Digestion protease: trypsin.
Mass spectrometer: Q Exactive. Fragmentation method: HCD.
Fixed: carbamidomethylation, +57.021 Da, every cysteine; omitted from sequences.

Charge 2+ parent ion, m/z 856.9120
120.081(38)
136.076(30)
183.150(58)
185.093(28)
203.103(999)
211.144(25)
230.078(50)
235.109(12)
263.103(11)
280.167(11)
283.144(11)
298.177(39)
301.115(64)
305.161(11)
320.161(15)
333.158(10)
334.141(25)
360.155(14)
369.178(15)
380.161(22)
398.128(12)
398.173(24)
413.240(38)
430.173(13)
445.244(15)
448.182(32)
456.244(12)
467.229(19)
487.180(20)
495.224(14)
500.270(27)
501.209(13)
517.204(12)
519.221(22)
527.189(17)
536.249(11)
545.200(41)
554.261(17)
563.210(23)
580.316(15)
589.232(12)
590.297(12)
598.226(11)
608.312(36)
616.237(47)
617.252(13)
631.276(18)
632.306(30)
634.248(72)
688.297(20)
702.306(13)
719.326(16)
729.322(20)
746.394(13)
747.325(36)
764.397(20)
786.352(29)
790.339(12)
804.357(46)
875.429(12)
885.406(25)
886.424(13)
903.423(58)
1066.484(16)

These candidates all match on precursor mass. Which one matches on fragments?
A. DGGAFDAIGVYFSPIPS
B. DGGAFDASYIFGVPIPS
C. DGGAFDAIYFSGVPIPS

Candidate A, DGGAFDAIGVYFSPIPS. b and y ions matched: 12 for A, 7 for B and 8 for C.

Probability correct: 99%
Peak identities: 120.081 is immonium F | 136.076 is immonium Y | 183.150 is internal PI-CO | 185.093 is y2-H2O | 203.103 is y2 | 211.144 is internal PI | 230.078 is b3 | 235.109 is internal FS | 263.103 is internal FD | 298.177 is y3-H2O | 301.115 is b4 | 320.161 is internal GVY | 333.158 is internal GGAF | 334.141 is internal AFD | 380.161 is internal YFS-H2O | 398.173 is internal YFS | 413.240 is y4 | 430.173 is b5-H2O | 445.244 is internal FSPI | 448.182 is b5 | 467.229 is internal GVYF | 495.224 is internal YFSP | 500.270 is y5 | 545.200 is b6-H2O | 563.210 is b6 | 616.237 is b7-H2O | 634.248 is b7 | 729.322 is b8-H2O | 747.325 is b8 | 786.352 is b9-H2O | 804.357 is b9 | 875.429 is a10 | 885.406 is b10-H2O | 903.423 is b10 | 1066.484 is b11